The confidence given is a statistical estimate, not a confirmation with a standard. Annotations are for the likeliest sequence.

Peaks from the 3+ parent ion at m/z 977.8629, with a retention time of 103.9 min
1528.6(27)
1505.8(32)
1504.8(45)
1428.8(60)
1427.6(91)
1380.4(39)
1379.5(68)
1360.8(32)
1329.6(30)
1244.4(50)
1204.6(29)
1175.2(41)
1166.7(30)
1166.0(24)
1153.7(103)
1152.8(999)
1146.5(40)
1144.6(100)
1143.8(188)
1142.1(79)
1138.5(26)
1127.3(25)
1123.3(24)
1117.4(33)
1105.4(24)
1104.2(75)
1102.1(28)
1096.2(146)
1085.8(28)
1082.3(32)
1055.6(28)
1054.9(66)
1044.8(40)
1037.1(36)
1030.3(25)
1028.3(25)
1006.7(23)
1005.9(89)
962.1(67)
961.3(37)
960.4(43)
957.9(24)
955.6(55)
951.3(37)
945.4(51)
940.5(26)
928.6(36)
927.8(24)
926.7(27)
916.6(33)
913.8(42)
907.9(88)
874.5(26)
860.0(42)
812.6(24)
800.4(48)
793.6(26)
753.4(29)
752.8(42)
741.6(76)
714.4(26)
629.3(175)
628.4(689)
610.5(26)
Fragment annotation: 628.4 y6; 812.6 y8 +AI; 926.7 y9 +N; 1427.6 y13; 1504.8 b16; 1096.2 b22++; 1152.8 b23++ +I; 1143.8 b23-H2O++; 629.3 y6 iso1; 1505.8 b16 iso1
Peptide: VFAGGKPVSFTAASLAPEFQNAIPSGLVR (prob. 90%)
Molecular formula: C135H211N35O38
Share of listed intensity explained: 51%
Bonds covered: 5 of 28
Observed mass: 2930.567 Da
Residues whose order the peaks leave open: V1-A16, P17-Q20, P24-R29

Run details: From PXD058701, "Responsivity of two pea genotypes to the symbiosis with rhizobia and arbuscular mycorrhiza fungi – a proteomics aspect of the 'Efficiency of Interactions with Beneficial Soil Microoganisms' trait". Taxonomy: Lathyrus oleraceus. The study compares root proteome responses of a highly symbiotically responsive pea genotype (k-8274) and a low-responsive genotype (k-3358) grown in non-sterile soil. Plants were left uninoculated, given mineral nitrogen, inoculated with rhizobia, or co-inoculated with rhizobia and arbuscular mycorrhizal fungi, and roots were harvested after four weeks. This deposit holds only a subset of runs (control and rhizobia plus AMF). Sample conditions: strain: k-3358 (low responsive); material: root; treatment: non-inoculated control; time: 4 weeks growth; medium: non-sterile soil. The protease here was trypsin. Tandem mass spectra were obtained on LTQ Orbitrap by means of CID fragmentation. Fragment masses are of low resolution, good to about 0.5 m/z.